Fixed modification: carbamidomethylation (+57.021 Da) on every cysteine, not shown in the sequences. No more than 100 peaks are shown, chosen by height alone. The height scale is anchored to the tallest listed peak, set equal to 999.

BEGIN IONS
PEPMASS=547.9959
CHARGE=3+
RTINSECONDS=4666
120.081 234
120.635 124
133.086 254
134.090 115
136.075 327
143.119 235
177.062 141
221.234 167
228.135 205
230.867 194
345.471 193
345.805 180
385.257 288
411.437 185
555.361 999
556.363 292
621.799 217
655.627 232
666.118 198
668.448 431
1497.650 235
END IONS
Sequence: GGIALGITYQLGLPLR
Assignment confidence: 90%
Modifications: none
Chemical formula: C76H128N20O20
Calculated monoisotopic mass: 1640.9614 Da
Share of listed intensity explained: 47%
Bond coverage: 4 of 15
Protein: Signal recognition particle protein (ffh, P56005)
Taxon: Helicobacter pylori
Residues whose order the peaks leave open: G1-I3, A4-Q10, G12-L13, P14-R16
Peak assignments:
ion	m/z
y3 +PLR	385.26
y5 +GL	555.36
y6 +L	668.45
b3 +GGI	228.14
immonium Y	136.08
y5 M+1	556.36

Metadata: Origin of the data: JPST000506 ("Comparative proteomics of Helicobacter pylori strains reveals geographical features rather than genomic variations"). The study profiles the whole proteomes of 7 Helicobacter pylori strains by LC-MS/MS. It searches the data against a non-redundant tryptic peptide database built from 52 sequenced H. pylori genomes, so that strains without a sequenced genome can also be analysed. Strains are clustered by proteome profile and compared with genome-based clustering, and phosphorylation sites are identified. Recorded for this sample: organism: Helicobacter pylori. enzyme=trypsin.